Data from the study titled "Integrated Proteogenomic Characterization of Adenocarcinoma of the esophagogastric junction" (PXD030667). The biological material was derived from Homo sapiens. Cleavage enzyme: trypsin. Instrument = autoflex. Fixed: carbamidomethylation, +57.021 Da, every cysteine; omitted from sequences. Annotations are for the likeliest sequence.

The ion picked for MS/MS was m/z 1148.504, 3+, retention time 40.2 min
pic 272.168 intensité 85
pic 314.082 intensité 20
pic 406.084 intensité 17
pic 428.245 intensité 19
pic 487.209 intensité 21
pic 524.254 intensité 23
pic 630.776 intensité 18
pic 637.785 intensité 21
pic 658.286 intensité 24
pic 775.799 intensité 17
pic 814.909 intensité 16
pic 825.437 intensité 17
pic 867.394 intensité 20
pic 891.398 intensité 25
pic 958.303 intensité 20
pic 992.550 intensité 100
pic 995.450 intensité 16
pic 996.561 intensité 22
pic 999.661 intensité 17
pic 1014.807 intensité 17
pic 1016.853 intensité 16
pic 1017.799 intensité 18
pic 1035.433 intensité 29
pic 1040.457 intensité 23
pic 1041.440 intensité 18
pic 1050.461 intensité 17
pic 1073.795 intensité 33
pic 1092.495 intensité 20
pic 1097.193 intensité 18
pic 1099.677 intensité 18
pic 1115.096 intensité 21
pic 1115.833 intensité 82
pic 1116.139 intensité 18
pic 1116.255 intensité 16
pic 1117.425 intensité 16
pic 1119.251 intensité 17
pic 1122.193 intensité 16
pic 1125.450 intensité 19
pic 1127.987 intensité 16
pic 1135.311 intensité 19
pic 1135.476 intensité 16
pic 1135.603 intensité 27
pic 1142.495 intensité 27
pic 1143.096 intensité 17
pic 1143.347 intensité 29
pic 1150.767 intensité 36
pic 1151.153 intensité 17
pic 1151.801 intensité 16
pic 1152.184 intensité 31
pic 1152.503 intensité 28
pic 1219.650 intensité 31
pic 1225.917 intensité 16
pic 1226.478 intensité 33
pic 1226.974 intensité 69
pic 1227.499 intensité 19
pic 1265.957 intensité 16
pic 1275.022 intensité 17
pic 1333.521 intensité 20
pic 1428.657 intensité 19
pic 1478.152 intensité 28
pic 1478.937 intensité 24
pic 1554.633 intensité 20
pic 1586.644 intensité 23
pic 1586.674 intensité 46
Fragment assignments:
y2: 272.168
y4: 524.254
y10²⁺: 630.776
b9: 992.550
b19²⁺: 1092.495
prec-H3PO4³⁺: 1115.833
prec-H2O³⁺: 1142.495
y20²⁺: 1226.478
y20²⁺ iso1: 1226.974
b22²⁺: 1275.022
b27²⁺: 1586.674
Suggested sequence: VQIPVSRPDPEPVS[+79.9663]DNEEDSYDEEIHDPR, 0.40; or VQIPVSRPDPEPVSDNEEDSY[+79.9663]DEEIHDPR, 0.15; or something else, 0.45
Too few site-determining ions to place the modification firmly.
Measured neutral mass: 3442.490 Da